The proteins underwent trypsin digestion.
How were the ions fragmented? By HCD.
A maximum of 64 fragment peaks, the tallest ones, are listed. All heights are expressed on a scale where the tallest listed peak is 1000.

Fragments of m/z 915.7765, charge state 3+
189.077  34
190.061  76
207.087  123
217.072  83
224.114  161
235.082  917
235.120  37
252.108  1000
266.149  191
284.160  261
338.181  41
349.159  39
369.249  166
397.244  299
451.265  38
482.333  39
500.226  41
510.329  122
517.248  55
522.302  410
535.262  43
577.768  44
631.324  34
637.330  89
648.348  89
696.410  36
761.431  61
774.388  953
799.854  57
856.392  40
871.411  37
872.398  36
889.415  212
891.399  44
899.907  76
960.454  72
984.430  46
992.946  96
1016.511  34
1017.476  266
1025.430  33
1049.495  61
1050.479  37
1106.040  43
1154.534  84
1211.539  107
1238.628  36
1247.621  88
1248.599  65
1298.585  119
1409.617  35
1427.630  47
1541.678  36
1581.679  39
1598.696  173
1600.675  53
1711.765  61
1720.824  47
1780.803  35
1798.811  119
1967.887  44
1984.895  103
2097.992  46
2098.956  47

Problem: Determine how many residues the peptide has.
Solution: A total of 25 residues.

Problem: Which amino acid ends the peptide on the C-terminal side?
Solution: Arginine, i.e. R.

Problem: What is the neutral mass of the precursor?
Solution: 2744.308 Da, which is the difference m/z − 1.00728 multiplied by 3.

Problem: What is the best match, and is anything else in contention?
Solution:
1) NHPSVIIWSLGNESGHGAN[Deamidated]HDALYR: 0.99

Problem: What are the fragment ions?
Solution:
b2: 252.11
y6: 774.39
b2-NH3: 235.08
y4: 522.30
int. PSVI: 397.24
y9: 1017.48
int. PSV: 284.16
y7: 889.42
int. PSV-H2O: 266.15
y15: 1598.70
a2: 224.11
int. PSVII: 510.33
y17: 1798.81
y12: 1298.59
y11: 1211.54
y18: 1984.90
y18++: 992.95
y5: 637.33
b6: 648.35
y23++: 1247.62
y10: 1154.53
y17++: 899.91
y8: 960.45
b7: 761.43
y16: 1711.77
y19++: 1049.50
y15++: 799.85
b5-H2O: 517.25
y13: 1427.63
y18-NH3++: 984.43
y19: 2097.99
y10++: 577.77
y17-NH3++: 891.40
y18-NH3: 1967.89
b5: 535.26
y20++: 1106.04
y2: 338.18
y16++: 856.39
y15-NH3: 1581.68
b3: 349.16
y3: 451.27
y7-H2O: 871.41
int. HP: 235.12
y14: 1541.68
int. PSVIIW: 696.41
y7-NH3: 872.40
y13-H2O: 1409.62
y17-H2O: 1780.80
b6-NH3: 631.32

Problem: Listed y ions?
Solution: y2, y3, y4, y5, y6, y7, y8, y9, y10, y11, y12, y13, y14, y15, y16, y17, y18, y19, y20 and y23.

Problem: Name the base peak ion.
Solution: m/z: 252.108 | Ion: b2 | Description: the first 2 residues (NH), charge 1+

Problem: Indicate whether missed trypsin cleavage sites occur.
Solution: No missed cleavages.